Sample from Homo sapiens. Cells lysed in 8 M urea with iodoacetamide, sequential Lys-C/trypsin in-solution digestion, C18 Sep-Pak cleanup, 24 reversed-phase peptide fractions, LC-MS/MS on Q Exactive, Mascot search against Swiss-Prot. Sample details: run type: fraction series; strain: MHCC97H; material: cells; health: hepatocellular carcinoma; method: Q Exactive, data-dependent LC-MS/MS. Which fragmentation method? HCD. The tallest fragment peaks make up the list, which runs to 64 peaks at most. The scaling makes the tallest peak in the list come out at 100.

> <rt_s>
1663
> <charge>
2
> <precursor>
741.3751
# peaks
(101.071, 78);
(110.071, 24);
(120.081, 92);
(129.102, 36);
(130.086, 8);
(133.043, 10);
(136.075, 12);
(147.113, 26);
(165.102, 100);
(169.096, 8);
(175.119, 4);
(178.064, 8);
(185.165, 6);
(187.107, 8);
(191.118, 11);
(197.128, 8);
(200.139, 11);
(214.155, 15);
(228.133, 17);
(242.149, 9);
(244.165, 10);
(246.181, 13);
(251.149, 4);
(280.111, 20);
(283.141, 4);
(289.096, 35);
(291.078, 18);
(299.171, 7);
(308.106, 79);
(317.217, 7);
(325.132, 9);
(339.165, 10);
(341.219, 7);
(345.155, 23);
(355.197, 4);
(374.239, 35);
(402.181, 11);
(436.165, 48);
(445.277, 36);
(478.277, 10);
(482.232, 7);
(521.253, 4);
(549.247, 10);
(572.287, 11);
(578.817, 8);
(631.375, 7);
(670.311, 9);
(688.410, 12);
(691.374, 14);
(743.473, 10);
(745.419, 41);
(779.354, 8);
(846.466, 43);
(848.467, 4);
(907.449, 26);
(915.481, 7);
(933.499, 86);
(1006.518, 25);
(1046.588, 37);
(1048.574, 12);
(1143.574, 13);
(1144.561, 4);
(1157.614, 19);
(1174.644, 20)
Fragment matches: 120.081 -> F immonium; 933.499 -> y11; 308.106 -> b2; 101.071 -> Q immonium; 436.165 -> b3; 846.466 -> y10; 745.419 -> y9; 1046.588 -> y12; 129.102 -> y1-H2O; 445.277 -> y5; 289.096 -> internal C[+57.0215]Q; 374.239 -> y4; 147.113 -> y1; 280.111 -> a2; 1174.644 -> y13; 1157.614 -> y13-NH3; 228.133 -> internal VAG; 214.155 -> internal QL-CO; 246.181 -> y2; 402.181 -> internal C[+57.0215]QL; 133.043 -> C(cam) immonium; 549.247 -> b4; 242.149 -> internal QL; 187.107 -> internal SV; 130.086 -> y1-NH3; 578.817 -> y13-H2O²⁺; 169.096 -> internal SV-H2O; 317.217 -> y3; 631.375 -> y7; 299.171 -> internal VAGA; 915.481 -> y11-H2O; 521.253 -> a4
Proposed peptides:
#1 FC[+57.0215]QLSTGGSVAGAVK	0.99
Cleavages seen: 11 of 14
Source protein: Histone deacetylase 2 (HDAC2, Q92769)
Observed mass: 1480.736 Da
Residues whose order the peaks leave open: F1-C2, S9-V10